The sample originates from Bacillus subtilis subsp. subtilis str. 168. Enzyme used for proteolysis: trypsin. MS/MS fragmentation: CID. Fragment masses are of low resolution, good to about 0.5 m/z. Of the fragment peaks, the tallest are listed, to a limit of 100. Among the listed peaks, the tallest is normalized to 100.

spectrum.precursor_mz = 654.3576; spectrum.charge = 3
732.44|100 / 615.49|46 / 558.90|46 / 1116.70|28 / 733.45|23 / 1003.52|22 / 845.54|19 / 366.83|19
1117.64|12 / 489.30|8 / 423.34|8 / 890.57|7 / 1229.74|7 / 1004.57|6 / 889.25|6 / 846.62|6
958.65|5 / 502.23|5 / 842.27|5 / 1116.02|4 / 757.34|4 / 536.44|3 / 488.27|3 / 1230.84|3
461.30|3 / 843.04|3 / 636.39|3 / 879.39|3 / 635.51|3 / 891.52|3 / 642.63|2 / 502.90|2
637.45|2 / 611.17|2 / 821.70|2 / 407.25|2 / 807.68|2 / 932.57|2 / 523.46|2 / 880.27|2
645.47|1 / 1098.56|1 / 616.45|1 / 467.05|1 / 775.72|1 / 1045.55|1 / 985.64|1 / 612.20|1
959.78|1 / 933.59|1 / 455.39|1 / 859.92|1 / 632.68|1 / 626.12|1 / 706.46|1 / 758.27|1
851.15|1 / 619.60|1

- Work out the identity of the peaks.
  635.51 = y5; 732.44 = y6; 366.83 = y6++; 845.54 = y7; 423.34 = y7++; 958.65 = y8; 889.25 = y15++; 890.57 = b8; 1003.52 = b9; 502.23 = b9++; 1116.70 = b10; 558.90 = b10++; 1229.74 = b11; 615.49 = b11++; 733.45 = y6 isotope; 846.62 = y7 isotope; 891.52 = b8 isotope; 959.78 = y8 isotope; 1004.57 = b9 isotope; 1117.64 = b10 isotope; 1230.84 = b11 isotope

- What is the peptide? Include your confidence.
  ALYQDALDILLPVEYPK
Confidence: high, 99%

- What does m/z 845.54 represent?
  The ion y7 gives the peak at m/z 845.54; it corresponds to the last 7 residues (LPVEYPK), charge 1+.